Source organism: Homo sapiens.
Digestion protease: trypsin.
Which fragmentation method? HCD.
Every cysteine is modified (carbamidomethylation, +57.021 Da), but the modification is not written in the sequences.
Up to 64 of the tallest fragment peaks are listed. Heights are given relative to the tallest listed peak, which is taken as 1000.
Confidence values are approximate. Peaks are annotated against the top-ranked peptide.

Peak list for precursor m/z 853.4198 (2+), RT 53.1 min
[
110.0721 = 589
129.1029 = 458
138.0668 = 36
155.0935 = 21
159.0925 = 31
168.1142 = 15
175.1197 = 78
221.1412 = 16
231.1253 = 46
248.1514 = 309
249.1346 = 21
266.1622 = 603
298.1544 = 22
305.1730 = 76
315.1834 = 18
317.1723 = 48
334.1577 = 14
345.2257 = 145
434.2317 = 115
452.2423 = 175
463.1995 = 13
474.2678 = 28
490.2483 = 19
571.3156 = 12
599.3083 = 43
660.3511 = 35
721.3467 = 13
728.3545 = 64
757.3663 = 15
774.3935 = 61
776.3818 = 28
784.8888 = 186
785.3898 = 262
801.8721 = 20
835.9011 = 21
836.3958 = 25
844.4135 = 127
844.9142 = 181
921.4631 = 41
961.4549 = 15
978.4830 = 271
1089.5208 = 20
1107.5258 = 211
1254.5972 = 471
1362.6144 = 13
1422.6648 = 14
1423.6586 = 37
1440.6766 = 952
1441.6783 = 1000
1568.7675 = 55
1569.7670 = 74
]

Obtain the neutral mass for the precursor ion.
From (m/z − 1.00728) × 2 we get 1704.825 Da.

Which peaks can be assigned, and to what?
y_1 +R 175.1197
y_3 +GL 345.2257
y_4 +E 474.2678
y_5 +W 660.3511
y_6 +N 774.3935
y_7 +F 921.4631
y_8 +G 978.4830
y_9 +E 1107.5258
y_10 +F 1254.5972
y_11 +W 1440.6766
y_12 +K 1568.7675
y_12++ 784.8888
b_2 +HK 266.1622
b_3 +W 452.2423
b_4 +F 599.3083
b_5 +E 728.3545
y_6-NH3 757.3663
y_8-NH3 961.4549
y_9-H2O 1089.5208
y_11-H2O 1422.6648
y_11-NH3 1423.6586
y_12-NH3++ 776.3818
b_2-H2O 248.1514
b_2-NH3 249.1346
b_3-H2O 434.2317
a_4 571.3156
precursor-H2O++ 844.4135
int. KW 315.1834
int. WF 334.1577
int. WFE 463.1995
imm H 110.0721
imm W 159.0925
y_12++ M+1 785.3898
precursor-H2O++ M+1 844.9142
y_11 M+1 1441.6783
y_12 M+1 1569.7670

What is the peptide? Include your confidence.
* HKWFEGFNWEGLR	confident, 99%

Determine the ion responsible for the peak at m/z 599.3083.
The peak at m/z 599.3083 comes from b_4, that is, the first 4 residues (HKWF), charge 1+.

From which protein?
cGMP-dependent protein kinase 1 (PRKG1, Q13976), residues 616 to 628.

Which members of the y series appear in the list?
y1, y3, y4, y5, y6, y7, y8, y9, y10, y11 and y12.

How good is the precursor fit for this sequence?
Calculated m/z: 853.4153; error: +5.2 ppm.